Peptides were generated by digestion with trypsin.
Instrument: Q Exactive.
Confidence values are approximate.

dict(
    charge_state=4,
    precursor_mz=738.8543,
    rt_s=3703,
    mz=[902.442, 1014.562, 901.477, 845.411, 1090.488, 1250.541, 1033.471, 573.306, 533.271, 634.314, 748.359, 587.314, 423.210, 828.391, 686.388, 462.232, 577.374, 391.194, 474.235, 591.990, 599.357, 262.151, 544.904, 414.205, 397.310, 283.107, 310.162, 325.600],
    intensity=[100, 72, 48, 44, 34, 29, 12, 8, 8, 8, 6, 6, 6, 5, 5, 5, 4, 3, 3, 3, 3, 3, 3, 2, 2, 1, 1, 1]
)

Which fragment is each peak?
262.151 (y2 +SR) | 391.194 (y3 +E) | 462.232 (y4 +A) | 533.271 (y5 +A) | 634.314 (y6 +T) | 748.359 (y7 +N) | 845.411 (y8 +P) | 423.210 (y8++) | 1033.471 (y10 +MG) | 1090.488 (y11 +G) | 474.235 (b5) | 573.306 (b6 +V) | 686.388 (b7 +I) | 901.477 (b9 +TN) | 1014.562 (b10 +I) | 828.391 (y8-NH3) | 414.205 (y8-H2O++)

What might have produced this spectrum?
VPGYGVITNIINGQFEC(cam)GMGPNTAAESR (secure, 99%)